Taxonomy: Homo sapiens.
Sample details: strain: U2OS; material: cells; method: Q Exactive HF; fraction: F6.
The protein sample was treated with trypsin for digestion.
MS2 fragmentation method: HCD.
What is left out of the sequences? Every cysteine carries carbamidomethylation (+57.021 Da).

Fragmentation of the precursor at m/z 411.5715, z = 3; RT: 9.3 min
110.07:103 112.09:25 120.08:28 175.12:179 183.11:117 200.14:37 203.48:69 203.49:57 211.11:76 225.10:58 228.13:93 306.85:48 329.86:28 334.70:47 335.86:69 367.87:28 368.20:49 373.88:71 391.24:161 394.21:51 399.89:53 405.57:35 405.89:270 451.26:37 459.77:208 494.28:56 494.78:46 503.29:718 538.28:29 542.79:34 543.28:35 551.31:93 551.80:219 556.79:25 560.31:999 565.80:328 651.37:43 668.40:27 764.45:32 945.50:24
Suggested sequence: LNSHLLSHRR (very high)
Precursor error: +2.3 ppm | Share of listed intensity explained: 79% | Cleavages seen: 6 of 9 | Protein's organism: Homo sapiens | Measured neutral mass: 1231.693 Da
Fragment matches: 175.12 is y1, 668.40 is y5, 334.70 is y5^2, 391.24 is y6^2, 459.77 is y7^2, 306.85 is y7^3, 503.29 is y8^2, 335.86 is y8^3, 560.31 is y9^2, 373.88 is y9^3, 228.13 is b2, 538.28 is y4-17, 651.37 is y5-17, 764.45 is y6-17, 494.28 is y8-18^2, 494.78 is y8-17^2, 551.31 is y9-18^2, 551.80 is y9-17^2, 211.11 is b2-17, 200.14 is a2, 405.57 is precursor-18^3, 405.89 is precursor-17^3, 225.10 is internal SH, 110.07 is imm H, 112.09 is imm R-17